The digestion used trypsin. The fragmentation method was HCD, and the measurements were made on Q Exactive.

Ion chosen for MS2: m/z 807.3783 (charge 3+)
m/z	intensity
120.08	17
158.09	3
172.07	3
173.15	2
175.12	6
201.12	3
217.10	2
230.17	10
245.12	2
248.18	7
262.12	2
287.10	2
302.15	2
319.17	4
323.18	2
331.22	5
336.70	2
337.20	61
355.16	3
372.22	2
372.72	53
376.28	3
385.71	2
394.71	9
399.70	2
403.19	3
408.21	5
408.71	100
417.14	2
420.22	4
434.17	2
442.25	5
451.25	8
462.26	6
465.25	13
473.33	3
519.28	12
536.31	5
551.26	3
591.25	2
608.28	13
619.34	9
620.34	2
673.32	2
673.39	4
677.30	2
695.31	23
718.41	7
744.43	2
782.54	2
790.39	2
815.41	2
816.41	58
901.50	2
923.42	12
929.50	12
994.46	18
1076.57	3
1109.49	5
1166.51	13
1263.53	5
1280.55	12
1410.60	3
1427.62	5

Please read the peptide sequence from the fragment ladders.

Precursor at m/z 807.3783 and 3+, hence neutral mass 2419.113 Da.

Beginning at water plus a proton (19.018), read the y ions from the C-terminus:
y1 175.12: +156.10 = R
y3 319.17: +144.05 = a gap, perhaps G + S
y4 420.22: +101.05 = T
y5 551.26: +131.04 = M
y6 608.28: +57.02 = G
y7 695.31: +87.03 = S
y9 923.42: +228.11 = a gap, perhaps D + L/I, or E + V, or M + P
y10 994.46: +71.04 = A
y11 1109.49: +115.03 = D
y12 1166.51: +57.02 = G
y13 1280.55: +114.04 = N
y14 1427.62: +147.07 = F
Between the last y ion and the whole peptide (MH+): 992.50 = a stretch of undetermined residues

Stepping through the b ions from the N-terminus, beginning from a proton (1.007):
b1 331.22: +330.21 = T with the terminal +229.16
b2 462.26: +131.04 = M
b3 519.28: +57.02 = G

b 519.28 plus y 1427.62 differs from the neutral mass plus two protons by 474.23 = a stretch of undetermined residues

What the steps support is [TMT6plex]-TMG[gap 474.23]FNGDA[gap 228.11]SGMT[gap 144.05]R; they leave the rest open.

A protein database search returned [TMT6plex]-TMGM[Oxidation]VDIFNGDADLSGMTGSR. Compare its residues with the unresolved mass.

- M[Oxidation]VDI: calculated 474.215, observed 474.23
- DL: calculated 228.111, observed 228.11
- GS: calculated 144.053, observed 144.05
Whole peptide: calculated 2419.102 Da, measured 2419.113.

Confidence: almost certain
Peak identities: y_1 at 175.12 | y_3 at 319.17 | y_4 at 420.22 | y_5 at 551.26 | y_6 at 608.28 | y_7 at 695.31 | y_9 at 923.42 | y_10 at 994.46 | y_11 at 1109.49 | y_12 at 1166.51 | y_13 at 1280.55 | y_14 at 1427.62 | b_1 at 331.22 | b_2 at 462.26 | b_3 at 519.28 | y_1-NH3 at 158.09 | y_2-NH3 at 245.12 | y_3-NH3 at 302.15 | y_4-NH3 at 403.19 | y_6-NH3 at 591.25 | y_7-H2O at 677.30 | y_8-H2O at 790.39 | y_13-NH3 at 1263.53 | y_14-NH3 at 1410.60 | b_6-CH4SO at 816.41 | b_7-CH4SO at 929.50 | b_8-CH4SO at 1076.57 | int NGD at 287.10 | int FNGD at 434.17 | imm F at 120.08 | tag ion at 230.17